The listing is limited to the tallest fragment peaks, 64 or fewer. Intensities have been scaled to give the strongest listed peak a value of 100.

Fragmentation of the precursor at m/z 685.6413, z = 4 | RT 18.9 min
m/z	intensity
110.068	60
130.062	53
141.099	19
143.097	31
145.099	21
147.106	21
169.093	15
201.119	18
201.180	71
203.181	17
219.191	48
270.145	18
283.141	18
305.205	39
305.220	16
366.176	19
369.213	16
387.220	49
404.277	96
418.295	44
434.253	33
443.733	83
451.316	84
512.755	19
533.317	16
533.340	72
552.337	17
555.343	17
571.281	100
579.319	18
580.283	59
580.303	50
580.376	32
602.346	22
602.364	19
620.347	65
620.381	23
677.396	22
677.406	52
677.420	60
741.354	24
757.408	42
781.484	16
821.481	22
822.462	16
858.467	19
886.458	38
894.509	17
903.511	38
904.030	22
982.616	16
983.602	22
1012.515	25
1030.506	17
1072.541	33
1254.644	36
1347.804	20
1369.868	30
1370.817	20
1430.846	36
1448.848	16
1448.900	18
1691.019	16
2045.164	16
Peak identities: y1 = 451.316, b4++ = 533.340, y3 = 677.420, b1 = 418.295, b11++ = 903.511, b8-H2O = 1430.846, y5 = 821.481, b7 = 1347.804, int(PNA) = 283.141, b11-H2O++ = 894.509, b8 = 1448.848, b10 = 1691.019, b9++ = 781.484, b14-H2O = 2045.164
Call: (itraq8)-LTNK(itraq8)PNATIEDIGSPEK(itraq8) (0.99)
Mods: an iTRAQ 8-plex tag on the N-terminus, an iTRAQ 8-plex tag on K4 and an iTRAQ 8-plex tag on K17; Elemental formula: C99[13C]21H203N30[15N]3O38; Calculated mass: 2738.5582 Da; Matched intensity: 22%; Backbone bonds with an ion: 10 of 16; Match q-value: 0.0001; Protein's organism: Arachis hypogaea; Observed mass: 2738.536 Da

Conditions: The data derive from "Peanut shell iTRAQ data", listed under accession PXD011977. Sample origin: Arachis hypogaea. Sample details: run type: fraction series; material: shell; extract: high-pH reversed-phase peptide fraction; itraq channels: mixed treatment conditions. Enzyme used for proteolysis: trypsin. The instrument in this experiment was TripleTOF 5600.